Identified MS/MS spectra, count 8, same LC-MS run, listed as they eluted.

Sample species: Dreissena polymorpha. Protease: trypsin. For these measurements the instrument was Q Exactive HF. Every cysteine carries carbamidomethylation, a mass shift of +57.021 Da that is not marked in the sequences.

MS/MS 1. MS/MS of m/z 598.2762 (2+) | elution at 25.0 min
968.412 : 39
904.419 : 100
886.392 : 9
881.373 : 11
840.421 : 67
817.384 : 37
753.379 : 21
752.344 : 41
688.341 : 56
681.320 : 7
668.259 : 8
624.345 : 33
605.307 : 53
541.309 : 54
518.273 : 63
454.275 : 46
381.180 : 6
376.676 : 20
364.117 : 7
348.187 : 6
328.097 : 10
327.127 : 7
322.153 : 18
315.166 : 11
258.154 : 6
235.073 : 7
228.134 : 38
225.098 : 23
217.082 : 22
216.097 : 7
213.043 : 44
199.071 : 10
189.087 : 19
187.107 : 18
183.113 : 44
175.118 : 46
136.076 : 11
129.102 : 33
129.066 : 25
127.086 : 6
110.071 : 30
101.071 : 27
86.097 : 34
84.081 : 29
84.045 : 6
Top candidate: GAVSEM(+15.99)SPVM(+15.99)R [99%]
Identified fragments:
84.045 Imm-E-H2O
101.071 a2
129.066 b2
175.118 y1
228.134 b3
258.154 y2-CH4SO
315.166 b4
322.153 y2
364.117 internal SEM(+15.99)
376.676 y6 2+
454.275 y4-CH4SO
518.273 y4
541.309 y5-CH4SO
605.307 y5
688.341 y6-CH4SO
752.344 y6
817.384 y7-CH4SO
881.373 y7
904.419 y8-CH4SO
968.412 y8

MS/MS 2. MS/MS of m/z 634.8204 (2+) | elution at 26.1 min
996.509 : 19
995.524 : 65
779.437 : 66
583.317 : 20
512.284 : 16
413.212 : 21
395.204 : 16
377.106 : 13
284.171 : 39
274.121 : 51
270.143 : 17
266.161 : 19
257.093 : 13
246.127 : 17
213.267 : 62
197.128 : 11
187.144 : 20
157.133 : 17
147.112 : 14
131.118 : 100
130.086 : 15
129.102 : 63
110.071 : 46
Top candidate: LCSEPVAVEHK [99%]
Identified fragments:
110.071 Imm-H
129.102 y1-H2O
130.086 y1-NH3
147.112 y1
197.128 internal PV
246.127 a2
266.161 y2-H2O
274.121 b2
284.171 y2
395.204 y3-H2O
413.212 y3
512.284 y4
583.317 y5
779.437 y7

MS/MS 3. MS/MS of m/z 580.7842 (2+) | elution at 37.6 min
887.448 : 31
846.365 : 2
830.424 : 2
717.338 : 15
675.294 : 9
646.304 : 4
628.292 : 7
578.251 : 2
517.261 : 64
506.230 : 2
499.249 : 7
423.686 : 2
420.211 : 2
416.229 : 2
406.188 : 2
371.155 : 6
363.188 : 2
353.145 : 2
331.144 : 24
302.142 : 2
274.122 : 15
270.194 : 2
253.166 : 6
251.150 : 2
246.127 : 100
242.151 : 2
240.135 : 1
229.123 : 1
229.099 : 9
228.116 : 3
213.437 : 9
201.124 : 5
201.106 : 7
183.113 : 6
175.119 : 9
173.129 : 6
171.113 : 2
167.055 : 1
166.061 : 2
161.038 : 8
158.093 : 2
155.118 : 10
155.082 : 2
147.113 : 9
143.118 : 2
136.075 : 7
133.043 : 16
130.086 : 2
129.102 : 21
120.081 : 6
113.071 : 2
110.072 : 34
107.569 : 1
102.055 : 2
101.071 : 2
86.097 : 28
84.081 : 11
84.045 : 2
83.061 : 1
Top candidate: CIGIAEPGSEK [99%]
Identified fragments:
84.045 Imm-E-H2O
84.081 Imm-K-NH3
86.097 Imm-L/I
102.055 Imm-E
129.102 y1-H2O
130.086 y1-NH3
133.043 a1
143.118 internal IG-CO
147.113 y1
155.082 internal PG
171.113 internal IG
242.151 internal GIA
246.127 a2
274.122 b2
331.144 b3
363.188 y3
371.155 internal EPGS
420.211 y4
499.249 y5-H2O
517.261 y5
628.292 y6-H2O
646.304 y6
717.338 y7
830.424 y8
887.448 y9

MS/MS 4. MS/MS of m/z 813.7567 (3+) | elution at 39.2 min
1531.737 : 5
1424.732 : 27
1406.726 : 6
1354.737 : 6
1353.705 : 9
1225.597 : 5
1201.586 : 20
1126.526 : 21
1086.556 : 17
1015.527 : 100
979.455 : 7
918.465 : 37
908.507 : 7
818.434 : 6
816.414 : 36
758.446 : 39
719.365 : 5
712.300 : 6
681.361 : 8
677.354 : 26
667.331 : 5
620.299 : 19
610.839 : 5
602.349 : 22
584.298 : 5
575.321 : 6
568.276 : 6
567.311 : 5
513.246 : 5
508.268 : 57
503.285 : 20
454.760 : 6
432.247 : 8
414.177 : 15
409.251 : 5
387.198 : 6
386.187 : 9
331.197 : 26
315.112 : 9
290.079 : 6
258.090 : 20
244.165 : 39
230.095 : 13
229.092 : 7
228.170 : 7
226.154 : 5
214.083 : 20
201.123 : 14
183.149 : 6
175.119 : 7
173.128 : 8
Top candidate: KVTVLTHETGTADAPCGVVATSPK [99%]
Identified fragments:
173.128 internal VT-CO
201.123 internal VT
226.154 y2-H2O
228.170 b2
230.095 internal PC-CO
244.165 y2
258.090 internal PC
315.112 internal PCG
331.197 y3
414.177 internal PCGV
432.247 y4
454.760 b8 2+
503.285 y5
508.268 y10 2+
513.246 internal PCGVV
575.321 b11-H2O 2+
602.349 y6
610.839 b12-H2O 2+
677.354 b13 2+
758.446 y8
908.507 b8
918.465 y9
1015.527 y10
1086.556 y11
1201.586 y12
1353.705 b13
1406.726 b14-H2O
1424.732 b14
1531.737 y16

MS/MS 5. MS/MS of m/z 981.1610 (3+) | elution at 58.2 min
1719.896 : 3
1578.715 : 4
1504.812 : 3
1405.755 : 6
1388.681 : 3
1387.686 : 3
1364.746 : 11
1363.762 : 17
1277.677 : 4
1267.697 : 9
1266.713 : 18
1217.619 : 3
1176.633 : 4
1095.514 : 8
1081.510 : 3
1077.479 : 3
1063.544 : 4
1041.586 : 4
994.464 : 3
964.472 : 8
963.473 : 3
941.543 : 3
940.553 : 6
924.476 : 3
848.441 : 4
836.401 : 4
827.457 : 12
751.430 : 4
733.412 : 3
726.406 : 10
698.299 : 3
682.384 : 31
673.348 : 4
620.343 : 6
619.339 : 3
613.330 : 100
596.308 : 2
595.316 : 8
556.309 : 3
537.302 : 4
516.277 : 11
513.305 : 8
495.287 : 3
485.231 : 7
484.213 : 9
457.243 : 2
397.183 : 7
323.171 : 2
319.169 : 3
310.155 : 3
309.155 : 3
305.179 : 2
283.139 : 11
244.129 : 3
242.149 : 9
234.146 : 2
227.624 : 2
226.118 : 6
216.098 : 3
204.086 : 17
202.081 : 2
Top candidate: GVDKLCYGTTPGQNSPPQTLTLPPNSAK [90%]
Identified fragments:
202.081 internal NS
226.118 internal PQ
244.129 a3
283.139 internal PGQ
305.179 y3
309.155 internal PPN
323.171 internal PPQ
397.183 internal PGQN
484.213 internal PGQNS
495.287 b5-H2O
513.305 b5
516.277 y5
537.302 internal PPQTL
595.316 y6-H2O
596.308 y6-NH3
613.330 y6
682.384 y13 2+
726.406 y7
827.457 y8
836.401 b7
940.553 y9
994.464 b9
1041.586 y10
1095.514 b10
1266.713 y12
1363.762 y13
1578.715 b15

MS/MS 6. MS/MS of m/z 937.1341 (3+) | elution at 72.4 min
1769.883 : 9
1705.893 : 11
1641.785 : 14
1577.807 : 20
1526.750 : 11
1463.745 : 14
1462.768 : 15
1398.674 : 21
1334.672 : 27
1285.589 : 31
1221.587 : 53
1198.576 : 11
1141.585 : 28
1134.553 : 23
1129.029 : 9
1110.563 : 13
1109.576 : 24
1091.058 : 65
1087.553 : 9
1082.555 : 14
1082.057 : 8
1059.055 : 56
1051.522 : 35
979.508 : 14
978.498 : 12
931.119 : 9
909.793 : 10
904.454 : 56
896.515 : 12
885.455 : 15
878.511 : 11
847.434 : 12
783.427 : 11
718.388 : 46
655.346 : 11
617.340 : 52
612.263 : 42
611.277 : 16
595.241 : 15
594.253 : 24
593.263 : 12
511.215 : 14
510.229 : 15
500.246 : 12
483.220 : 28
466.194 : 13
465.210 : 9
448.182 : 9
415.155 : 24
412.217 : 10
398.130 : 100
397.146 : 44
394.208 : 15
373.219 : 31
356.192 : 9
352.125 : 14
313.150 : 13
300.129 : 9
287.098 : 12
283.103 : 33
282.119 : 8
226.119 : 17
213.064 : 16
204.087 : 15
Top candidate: QGNDITPQSVKDKLSM(+15.99)FGETPFPTR [99%]
Identified fragments:
226.119 internal PQ
282.119 b3-H2O
283.103 b3-NH3
287.098 internal GND
300.129 b3
313.150 internal PQS
356.192 y3-NH3
373.219 y3
397.146 b4-H2O
398.130 b4-NH3
412.217 internal PQSV
415.155 b4
510.229 b5-H2O
511.215 b5-NH3
611.277 b6-H2O
612.263 b6-NH3
617.340 y5
655.346 internal PQSVKD
718.388 y6
847.434 y7
885.455 y15 2+
904.454 y8
931.119 precursor-H2O 3+
978.498 y17 2+
1051.522 y9
1059.055 y19-CH4SO 2+
1082.057 y19-H2O 2+
1082.555 y19-NH3 2+
1091.058 y19 2+
1109.576 y20-CH4SO 2+
1134.553 y10-CH4SO
1141.585 y20 2+
1198.576 y10
1221.587 y11-CH4SO
1285.589 y11
1334.672 y12-CH4SO
1398.674 y12
1462.768 y13-CH4SO
1526.750 y13
1641.785 y14
1705.893 y15-CH4SO
1769.883 y15

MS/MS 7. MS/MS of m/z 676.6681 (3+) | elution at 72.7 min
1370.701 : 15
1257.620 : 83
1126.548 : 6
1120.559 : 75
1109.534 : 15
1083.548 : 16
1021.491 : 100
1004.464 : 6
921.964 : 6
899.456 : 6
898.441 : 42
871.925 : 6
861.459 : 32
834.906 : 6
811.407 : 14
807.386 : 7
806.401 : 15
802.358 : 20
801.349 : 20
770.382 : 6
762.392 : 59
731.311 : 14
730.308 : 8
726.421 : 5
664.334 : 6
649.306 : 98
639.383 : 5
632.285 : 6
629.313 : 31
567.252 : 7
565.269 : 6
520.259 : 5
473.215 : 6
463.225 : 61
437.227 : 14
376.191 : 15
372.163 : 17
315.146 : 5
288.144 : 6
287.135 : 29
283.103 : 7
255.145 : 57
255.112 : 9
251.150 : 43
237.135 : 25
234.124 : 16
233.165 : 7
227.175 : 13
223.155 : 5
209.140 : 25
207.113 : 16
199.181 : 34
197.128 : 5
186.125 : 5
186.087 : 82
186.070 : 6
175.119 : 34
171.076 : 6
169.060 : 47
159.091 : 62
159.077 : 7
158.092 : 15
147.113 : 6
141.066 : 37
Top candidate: ANTGQWIHVCVLWSSNR [99%]
Identified fragments:
141.066 internal TG-H2O
158.092 a2
159.077 internal TG
159.091 Imm-W
169.060 b2-NH3
175.119 y1
186.087 b2
209.140 internal HV-CO
223.155 internal IH-CO
237.135 internal HV
251.150 internal IH
287.135 b3
315.146 internal QW
376.191 y3
437.227 internal WIH
463.225 y4
473.215 internal TGQW
629.313 y10 2+
632.285 y5-NH3
649.306 y5
762.392 y6
770.382 y12-NH3 2+
861.459 y7
921.964 y15 2+
1004.464 y8-NH3
1021.491 y8
1120.559 y9
1257.620 y10
1370.701 y11

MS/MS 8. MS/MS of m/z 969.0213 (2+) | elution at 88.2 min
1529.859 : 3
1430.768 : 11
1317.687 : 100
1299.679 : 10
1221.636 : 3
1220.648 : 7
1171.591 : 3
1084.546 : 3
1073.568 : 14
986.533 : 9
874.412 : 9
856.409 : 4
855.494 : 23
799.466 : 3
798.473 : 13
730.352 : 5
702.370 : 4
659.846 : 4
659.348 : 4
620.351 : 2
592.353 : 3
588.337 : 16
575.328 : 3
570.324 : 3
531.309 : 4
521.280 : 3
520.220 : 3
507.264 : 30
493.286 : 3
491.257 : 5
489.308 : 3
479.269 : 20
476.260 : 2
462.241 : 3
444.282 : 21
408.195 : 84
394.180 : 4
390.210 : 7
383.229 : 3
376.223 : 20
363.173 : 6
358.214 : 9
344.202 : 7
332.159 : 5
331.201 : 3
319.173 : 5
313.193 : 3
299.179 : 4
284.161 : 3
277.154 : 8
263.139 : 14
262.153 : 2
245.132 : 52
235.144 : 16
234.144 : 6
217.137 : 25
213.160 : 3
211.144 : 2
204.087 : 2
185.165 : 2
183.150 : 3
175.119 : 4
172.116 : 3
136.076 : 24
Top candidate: MLYVIPFSMGPIGSPLSK [99%]
Identified fragments:
136.076 Imm-Y
183.150 internal IP-CO
185.165 internal VI-CO
211.144 internal IP
213.160 internal VI
217.137 a2
234.144 y2
235.144 internal YV-CO
245.132 b2
263.139 internal YV
277.154 internal LY
332.159 internal PFS
358.214 internal IPF
376.223 internal LYV
408.195 b3
444.282 y4
479.269 a4
489.308 internal LYVI
507.264 b4
520.220 internal PFSMG
531.309 y5
570.324 y6-H2O
588.337 y6
592.353 a5
620.351 b5
659.348 y13 2+
659.846 y13 2+ isotope
798.473 y8
855.494 y9
986.533 y10
1073.568 y11
1220.648 y12
1299.679 y13-H2O
1317.687 y13
1430.768 y14